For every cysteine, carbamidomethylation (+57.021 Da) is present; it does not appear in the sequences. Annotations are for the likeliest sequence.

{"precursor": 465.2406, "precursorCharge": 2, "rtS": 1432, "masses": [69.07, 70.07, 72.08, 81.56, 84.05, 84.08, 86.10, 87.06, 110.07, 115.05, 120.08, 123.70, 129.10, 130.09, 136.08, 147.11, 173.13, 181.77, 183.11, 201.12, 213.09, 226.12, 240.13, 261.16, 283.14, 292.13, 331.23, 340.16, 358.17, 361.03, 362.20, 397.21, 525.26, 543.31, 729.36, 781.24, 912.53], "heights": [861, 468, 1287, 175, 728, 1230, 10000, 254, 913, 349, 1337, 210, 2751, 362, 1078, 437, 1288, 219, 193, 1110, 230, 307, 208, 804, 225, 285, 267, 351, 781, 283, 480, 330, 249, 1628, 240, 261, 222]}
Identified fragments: y1 +K 147.11 | y2 +N 261.16 | y3 +T 362.20 | y4 +Y 525.26 | y6 +GF 729.36 | b2 +IS 201.12 | y1-H2O 129.10 | y1-NH3 130.09 | b2-H2O 183.11 | b3-H2O 240.13 | a2 173.13 | int(SGF) 292.13 | immonium K-NH3 84.08 | immonium L/I 86.10 | immonium N 87.06 | immonium F 120.08 | immonium Y 136.08
Top candidate: ISGFYTNK (prob. 99%)
Monoisotopic mass: 928.4654 Da
Mass error: +1.3 ppm
Explained intensity: 69%
Bonds covered: 5 of 7
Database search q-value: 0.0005

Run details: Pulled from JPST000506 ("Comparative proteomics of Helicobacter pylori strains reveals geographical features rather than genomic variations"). The protease used was trypsin.